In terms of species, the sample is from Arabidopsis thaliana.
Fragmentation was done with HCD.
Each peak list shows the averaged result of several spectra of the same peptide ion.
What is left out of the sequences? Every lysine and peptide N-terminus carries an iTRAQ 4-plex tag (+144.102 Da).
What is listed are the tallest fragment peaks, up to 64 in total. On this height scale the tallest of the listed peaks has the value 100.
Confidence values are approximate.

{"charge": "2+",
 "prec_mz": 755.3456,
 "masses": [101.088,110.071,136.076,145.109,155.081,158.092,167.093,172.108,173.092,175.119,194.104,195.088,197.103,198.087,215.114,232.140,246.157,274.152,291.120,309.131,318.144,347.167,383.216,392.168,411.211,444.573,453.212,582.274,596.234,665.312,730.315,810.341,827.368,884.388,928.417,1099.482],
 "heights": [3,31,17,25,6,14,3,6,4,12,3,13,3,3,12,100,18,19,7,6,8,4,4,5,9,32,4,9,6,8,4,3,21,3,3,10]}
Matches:
- EHGNTPGYYDGR (prob. 0.99)
Mods: only the fixed ones
Chemical formula: C62[13C]3H92N19[15N]O22
Calculated monoisotopic mass: 1508.6766 Da
Intensity explained: 83%
Bond coverage: 8 of 11
Peak identities:
110.071,Imm-H
136.076,Imm-Y
145.109,tag ion
155.081,int. PG
158.092,y1-NH3
167.093,int. HG-CO
175.119,y1
195.088,int. HG
215.114,y2-NH3
232.140,y2
246.157,a1
274.152,b1
309.131,int. HGN
318.144,int. PGY
347.167,y3
383.216,a2
411.211,b2
582.274,b4
596.234,int. PGYYD
665.312,b5-H2O
730.315,y6
810.341,y7-NH3
827.368,y7
928.417,y8
1099.482,y10